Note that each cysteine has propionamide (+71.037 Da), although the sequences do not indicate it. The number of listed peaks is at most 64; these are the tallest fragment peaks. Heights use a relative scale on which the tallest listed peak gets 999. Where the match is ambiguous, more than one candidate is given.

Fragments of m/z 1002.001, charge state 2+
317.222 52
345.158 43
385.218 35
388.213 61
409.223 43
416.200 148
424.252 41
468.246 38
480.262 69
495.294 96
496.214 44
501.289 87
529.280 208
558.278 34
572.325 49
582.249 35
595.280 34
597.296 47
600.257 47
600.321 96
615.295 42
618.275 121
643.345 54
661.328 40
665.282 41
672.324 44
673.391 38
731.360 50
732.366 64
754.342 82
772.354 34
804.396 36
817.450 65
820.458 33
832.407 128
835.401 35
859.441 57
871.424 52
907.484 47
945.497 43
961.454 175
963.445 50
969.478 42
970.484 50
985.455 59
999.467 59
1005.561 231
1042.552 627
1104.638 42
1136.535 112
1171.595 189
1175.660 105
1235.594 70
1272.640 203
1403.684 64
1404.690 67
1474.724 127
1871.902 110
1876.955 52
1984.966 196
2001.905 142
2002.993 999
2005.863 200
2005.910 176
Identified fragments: y_3 at 317.222 | b_3 at 345.158 | b_4 at 416.200 | a_5 at 501.289 | b_5 at 529.280 | a_6 at 572.325 | b_6 at 600.321 | y_6 at 673.391 | b_7 at 731.360 | y_8 at 817.450 | b_8 at 832.407 | y_10 at 945.497 | b_9 at 961.454 | y_11 at 1042.552 | y_12 at 1171.595 | y_13 at 1272.640 | y_14 at 1403.684 | y_14 M+1 at 1404.690 | y_15 at 1474.724 | prec at 2002.993
Best match: CIGAIAMTEPGAGSDLQGIK
ID confidence: 99%
Alternatives: nothing close
Calculated mass: 2001.9863 Da
Backbone bonds with an ion: 11 of 19
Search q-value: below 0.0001
Protein match: Long-chain specific acyl-CoA dehydrogenase, mitochondrial (ACADL, P28330)
Position in protein: 166-185
Taxon: Homo sapiens
Neutral mass: 2001.987 Da

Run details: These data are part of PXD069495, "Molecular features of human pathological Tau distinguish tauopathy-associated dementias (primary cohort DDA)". The specimen is from Homo sapiens. Sample conditions: material: cerebral cortex; clinical group: Alzheimer disease; extract: sarkosyl-insoluble fraction. Digested with trypsin. Note that the instrument was timsTOF Pro.